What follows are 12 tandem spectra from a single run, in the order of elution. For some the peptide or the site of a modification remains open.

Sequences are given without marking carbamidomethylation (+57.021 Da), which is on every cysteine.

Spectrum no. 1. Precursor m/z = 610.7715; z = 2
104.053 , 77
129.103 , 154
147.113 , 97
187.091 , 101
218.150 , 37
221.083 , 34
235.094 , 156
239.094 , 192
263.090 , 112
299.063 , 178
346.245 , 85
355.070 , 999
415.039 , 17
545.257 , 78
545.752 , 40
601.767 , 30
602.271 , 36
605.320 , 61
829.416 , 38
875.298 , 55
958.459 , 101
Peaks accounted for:
235.094	a2
129.103	y1-18
263.090	b2
958.459	y9
147.113	y1
346.245	y3
545.257	y10^2
104.053	M immonium
605.320	y6
875.298	b8
829.416	y8
218.150	y2
602.271	prec-18^2 isotope
601.767	prec-18^2
Top hit: MMESHGSDKAK
Confidence: 99%
Alternatives: none
Mods: none
Elemental formula: C48H81N15O18S2
Share of listed intensity explained: 42%
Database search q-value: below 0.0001
From protein: Metal-binding protein (PP_5732, A0A140FWT6)
Species: Pseudomonas putida

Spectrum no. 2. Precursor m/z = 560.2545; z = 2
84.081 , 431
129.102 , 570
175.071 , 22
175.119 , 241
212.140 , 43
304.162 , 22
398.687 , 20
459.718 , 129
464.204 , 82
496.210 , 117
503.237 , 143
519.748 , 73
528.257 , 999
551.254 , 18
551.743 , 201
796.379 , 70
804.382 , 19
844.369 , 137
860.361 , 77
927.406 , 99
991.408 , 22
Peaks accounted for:
528.257	prec-64^2
84.081	K-17 immonium
175.119	y1
551.743	prec-17^2
844.369	y8
496.210	y9^2
927.406	y9-64
212.140	b2-64
991.408	y9
304.162	y2
551.254	prec-18^2
Top hit: KM(+15.99)SGHMGAER
Confidence: 75%
Alternatives: KMSGHM(+15.99)GAER (prob. 15%)
Localization is not certain.
From protein: Large ribosomal subunit protein uL3 (rplC, Q88QN5)
Species: Pseudomonas putida

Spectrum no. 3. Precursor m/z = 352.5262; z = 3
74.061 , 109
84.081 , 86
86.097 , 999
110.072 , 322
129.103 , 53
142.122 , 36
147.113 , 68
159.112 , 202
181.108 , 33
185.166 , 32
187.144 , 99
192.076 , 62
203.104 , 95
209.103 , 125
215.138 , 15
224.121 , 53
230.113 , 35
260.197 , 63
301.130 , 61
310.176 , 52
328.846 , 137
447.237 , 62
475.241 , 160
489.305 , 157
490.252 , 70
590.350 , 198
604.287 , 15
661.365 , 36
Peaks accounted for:
86.097	L/I immonium
110.072	H immonium
328.846	y8^3
209.103	b2
74.061	y1^2
187.144	internal TL-28
84.081	K-17 immonium
147.113	y1
447.237	y3
301.130	internal HY
224.121	y3^2
129.103	y1-18
310.176	y2
661.365	y5
181.108	a2
215.138	internal TL
Top hit: AHSVTLHYK
Confidence: 99%
Alternatives: none
Mods: none
Elemental formula: C48H74N14O13
Share of listed intensity explained: 67%
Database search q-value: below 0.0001
From protein: Elongation factor 4 (lepA, Q88MY7)
Species: Pseudomonas putida

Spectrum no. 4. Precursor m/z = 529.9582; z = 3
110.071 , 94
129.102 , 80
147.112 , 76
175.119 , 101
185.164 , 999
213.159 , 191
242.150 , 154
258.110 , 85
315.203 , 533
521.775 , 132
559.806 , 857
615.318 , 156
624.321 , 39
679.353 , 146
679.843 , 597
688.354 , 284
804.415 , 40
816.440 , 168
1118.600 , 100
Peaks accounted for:
185.164	a2
559.806	y11^2
679.843	y13-17^2
315.203	y3
688.354	y13^2
213.159	b2
615.318	y12-18^2
242.150	internal IQ
679.353	y13-18^2
1118.600	y11
110.071	H immonium
258.110	internal QE
129.102	y1-18
147.112	y1
624.321	y12^2
Top hit: VIQEPLGGAHRDPAK
Confidence: 90%
Alternatives: none
Mods: none
Elemental formula: C69H114N22O21
Share of listed intensity explained: 91%
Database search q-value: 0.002
From protein: Acetyl-coenzyme A carboxylase carboxyl transferase subunit alpha (accA, Q88MG4)
Species: Pseudomonas putida

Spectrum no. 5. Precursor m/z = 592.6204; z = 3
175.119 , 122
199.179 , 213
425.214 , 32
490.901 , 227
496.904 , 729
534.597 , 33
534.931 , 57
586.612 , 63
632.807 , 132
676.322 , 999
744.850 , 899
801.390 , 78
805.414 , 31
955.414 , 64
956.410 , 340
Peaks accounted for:
676.322	y12^2
744.850	y13^2
496.904	y13^3
632.807	y11^2
175.119	y1
801.390	y14^2
586.612	prec-18^3
534.931	y14^3 isotope
534.597	y14^3
425.214	b4
Top hit: SSIHSYRGPGMEEGLR
Confidence: 90%
Alternatives: none
Mods: none
Elemental formula: C74H118N24O25S
Share of listed intensity explained: 78%
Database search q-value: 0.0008
From protein: 2-dehydro-3-deoxyphosphooctonate aldolase 2 (kdsA2, Q88LX0)
Species: Pseudomonas putida

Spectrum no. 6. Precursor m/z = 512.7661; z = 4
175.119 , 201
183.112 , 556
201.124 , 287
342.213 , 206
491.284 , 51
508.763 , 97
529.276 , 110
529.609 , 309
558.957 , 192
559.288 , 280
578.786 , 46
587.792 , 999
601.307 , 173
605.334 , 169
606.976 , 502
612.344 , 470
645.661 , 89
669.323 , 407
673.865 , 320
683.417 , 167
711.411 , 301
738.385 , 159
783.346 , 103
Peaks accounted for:
587.792	y10^2
612.344	b5
669.323	y11^2
711.411	b6
559.288	y9^2
175.119	y1
683.417	a6
508.763	y8^2
645.661	y16^3
578.786	y10-18^2
Top hit: ILRDNVYGTLEEDAQRR
Confidence: 90%
Alternatives: none
Mods: none
Elemental formula: C86H142N28O30
Share of listed intensity explained: 49%
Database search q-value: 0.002
From protein: Poly(A) polymerase I (pcnB, Q88DX1)
Species: Pseudomonas putida

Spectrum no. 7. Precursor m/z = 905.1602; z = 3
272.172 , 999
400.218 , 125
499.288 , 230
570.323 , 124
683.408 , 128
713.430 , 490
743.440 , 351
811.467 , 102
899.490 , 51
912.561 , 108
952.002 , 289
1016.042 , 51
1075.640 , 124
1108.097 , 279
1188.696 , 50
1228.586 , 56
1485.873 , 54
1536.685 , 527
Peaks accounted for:
713.430	y6
743.440	y13^2
952.002	y17^2
1108.097	y20^2
499.288	b5
683.408	b7
400.218	b4
570.323	b6
912.561	y8
811.467	b8
1228.586	b12
1485.873	y13
1016.042	y18^2
899.490	prec-17^3
1188.696	y10
Top hit: VGDKVALQGNMDPTVLYAKPEAIRK
Confidence: 90%
Alternatives: none
Mods: none
Elemental formula: C120H201N33O36S
Share of listed intensity explained: 60%
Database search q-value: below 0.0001
From protein: Uroporphyrinogen decarboxylase (hemE, Q88CV6)
Species: Pseudomonas putida

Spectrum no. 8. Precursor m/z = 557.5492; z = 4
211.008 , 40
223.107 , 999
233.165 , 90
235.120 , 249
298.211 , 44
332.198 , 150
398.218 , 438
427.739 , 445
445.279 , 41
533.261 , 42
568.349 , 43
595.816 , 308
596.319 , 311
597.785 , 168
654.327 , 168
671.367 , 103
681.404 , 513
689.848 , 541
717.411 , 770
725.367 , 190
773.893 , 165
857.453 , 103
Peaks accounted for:
689.848	y12^2
681.404	b6
725.367	y13^2
654.327	y11^2
597.785	y10^2
773.893	y14^2
332.198	b6-18^2
533.261	y9^2
Top hit: RIPLSNPAAIEMAEQAGFRR
Confidence: 90%
Alternatives: none
Mods: none
Elemental formula: C96H159N31O28S
Share of listed intensity explained: 33%
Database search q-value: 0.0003
From protein: Thymidylate synthase (thyA, Q88CN9)
Species: Pseudomonas putida

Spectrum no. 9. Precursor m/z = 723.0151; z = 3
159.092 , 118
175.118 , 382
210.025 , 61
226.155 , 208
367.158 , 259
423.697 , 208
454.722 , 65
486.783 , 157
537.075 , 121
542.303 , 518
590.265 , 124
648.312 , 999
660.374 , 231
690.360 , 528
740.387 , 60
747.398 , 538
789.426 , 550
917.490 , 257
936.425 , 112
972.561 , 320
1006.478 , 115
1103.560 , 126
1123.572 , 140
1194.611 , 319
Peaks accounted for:
789.426	y6
690.360	y5
175.118	y1
917.490	y7
1103.560	y9
590.265	b11^2
159.092	W immonium
936.425	b9
Top hit: AAGQHLDGWQDAQVCLLER
Confidence: 90%
Alternatives: none
Mods: only the fixed ones
Elemental formula: C92H143N29O30S
Share of listed intensity explained: 34%
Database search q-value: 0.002
From protein: histidine kinase (kdpD, Q88FD9)
Species: Pseudomonas putida

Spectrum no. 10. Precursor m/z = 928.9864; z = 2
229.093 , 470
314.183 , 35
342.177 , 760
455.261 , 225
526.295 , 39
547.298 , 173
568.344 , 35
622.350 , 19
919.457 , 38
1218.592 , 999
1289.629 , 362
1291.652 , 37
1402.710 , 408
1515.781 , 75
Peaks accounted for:
1218.592	y11
342.177	b3
229.093	b2
1402.710	y13
1289.629	y12
455.261	b4
547.298	y4
919.457	y8
314.183	a3
568.344	b5
622.350	b6-17
Top hit: NNLILAPMAGVTDQPFR
Confidence: 90%
Alternatives: none
Mods: none
Elemental formula: C82H133N23O24S
Share of listed intensity explained: 96%
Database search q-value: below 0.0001
From protein: tRNA-dihydrouridine synthase B (dusB, Q88DK5)
Species: Pseudomonas putida

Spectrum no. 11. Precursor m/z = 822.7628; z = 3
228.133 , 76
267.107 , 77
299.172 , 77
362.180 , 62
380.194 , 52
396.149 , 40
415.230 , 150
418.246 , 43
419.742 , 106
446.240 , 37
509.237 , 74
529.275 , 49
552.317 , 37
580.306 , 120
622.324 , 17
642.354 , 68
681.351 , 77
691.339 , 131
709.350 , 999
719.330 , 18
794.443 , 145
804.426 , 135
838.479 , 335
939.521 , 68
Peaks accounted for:
838.479	y8
415.230	y4
419.742	y8^2
299.172	b4
228.133	b3
642.354	y6
939.521	y9
529.275	y5
Top hit: AGVAYPSYLEDLTFTPVINPNGK
Confidence: 90%
Alternatives: none
Mods: none
Elemental formula: C114H172N26O35
Share of listed intensity explained: 31%
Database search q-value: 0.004

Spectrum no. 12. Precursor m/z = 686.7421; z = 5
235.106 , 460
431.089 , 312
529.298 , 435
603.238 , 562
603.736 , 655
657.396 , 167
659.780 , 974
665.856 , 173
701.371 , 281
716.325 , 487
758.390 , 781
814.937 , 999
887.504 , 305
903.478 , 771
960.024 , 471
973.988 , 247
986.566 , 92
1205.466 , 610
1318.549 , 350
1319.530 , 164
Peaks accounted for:
814.937	y16^2
659.780	b13^2
758.390	y15^2
603.736	b12^2 isotope
1205.466	b12
603.238	b12^2
716.325	b14^2
235.106	b2
529.298	y5
1318.549	b13
887.504	y8
701.371	y14^2
665.856	y13^2
657.396	y6
986.566	y9
Top hit: YASASHESGDAELIAEAVLNAADSAVMVKPDVAK
Confidence: 90%
Alternatives: none
Mods: none
Elemental formula: C147H237N39O53S
Share of listed intensity explained: 79%
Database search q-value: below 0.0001
From protein: Glycosyl transferase (PP_1786, Q88LZ0)
Species: Pseudomonas putida

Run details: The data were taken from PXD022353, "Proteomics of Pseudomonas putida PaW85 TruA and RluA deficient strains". The specimen is from Pseudomonas putida KT2440. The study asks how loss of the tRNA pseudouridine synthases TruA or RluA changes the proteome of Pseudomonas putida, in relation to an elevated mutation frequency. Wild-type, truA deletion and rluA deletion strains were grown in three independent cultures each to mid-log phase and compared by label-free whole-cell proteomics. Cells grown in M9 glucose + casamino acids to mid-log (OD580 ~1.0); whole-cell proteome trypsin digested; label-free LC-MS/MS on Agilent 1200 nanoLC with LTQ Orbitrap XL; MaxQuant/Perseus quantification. Sample details: strain: PaW85 (KT2440 isogenic); material: whole cells; genotype: truA deletion; medium: M9 glucose + casamino acids; time: mid-log phase. Proteins were proteolysed with trypsin. The experiment used LTQ Orbitrap XL as its mass spectrometer.